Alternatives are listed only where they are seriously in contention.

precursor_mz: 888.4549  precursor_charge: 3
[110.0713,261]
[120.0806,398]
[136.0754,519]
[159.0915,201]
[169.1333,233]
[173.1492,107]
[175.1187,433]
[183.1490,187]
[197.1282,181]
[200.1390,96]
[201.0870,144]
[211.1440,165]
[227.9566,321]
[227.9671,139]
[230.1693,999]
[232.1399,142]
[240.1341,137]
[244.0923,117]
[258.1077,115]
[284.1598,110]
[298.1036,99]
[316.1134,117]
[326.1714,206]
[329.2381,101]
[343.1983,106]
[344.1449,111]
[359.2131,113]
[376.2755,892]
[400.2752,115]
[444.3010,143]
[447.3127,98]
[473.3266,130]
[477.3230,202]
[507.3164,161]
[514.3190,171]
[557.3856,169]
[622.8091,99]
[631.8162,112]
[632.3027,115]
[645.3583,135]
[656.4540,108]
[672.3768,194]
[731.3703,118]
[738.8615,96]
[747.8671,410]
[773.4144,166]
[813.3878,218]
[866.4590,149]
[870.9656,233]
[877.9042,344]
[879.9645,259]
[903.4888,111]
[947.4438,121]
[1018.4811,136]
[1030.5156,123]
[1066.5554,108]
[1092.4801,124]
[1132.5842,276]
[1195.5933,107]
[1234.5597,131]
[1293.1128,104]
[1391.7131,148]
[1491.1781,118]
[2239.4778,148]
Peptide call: [+229.1629]-VANMQQELEPVEYSQLESALR 99%
PTMs: a TMT 6/10/11-plex tag on the N-terminus | Elemental formula: C112[13C]4H188N29[15N]O39S | Precursor error: -1.7 ppm | Explained intensity: 26% | Bonds covered: 11 of 20 | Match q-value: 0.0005 | Source protein: Muscle-specific protein 300 kDa (Msp300, M9MRD1) | Location: 6987-7007 | Protein's organism: Drosophila melanogaster | Order not shown by the fragments: Q6-E7, L8-E9, P10-V11, S14-L20
Annotated peaks:
mz,ion
136.08,immonium Y
175.12,y1
230.17,cleaved tag
329.24,b1
400.28,b2
514.32,b3
645.36,b4
773.41,b5
903.49,y8
1030.52,b7
1066.56,y9
1195.59,y10
1391.71,y12

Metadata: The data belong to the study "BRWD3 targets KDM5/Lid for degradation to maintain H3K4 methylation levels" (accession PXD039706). The origin of the sample is Drosophila melanogaster. Sample details: material: embryos; time: 18-24 h after egg laying; extract: anti-HA immunoprecipitation; mixed conditions: BRWD3-HA IP and Oregon-R control IP, 3 replicates each. The peptides come from proteins digested with trypsin. For these measurements the instrument was Orbitrap Fusion and fragmentation was done by HCD.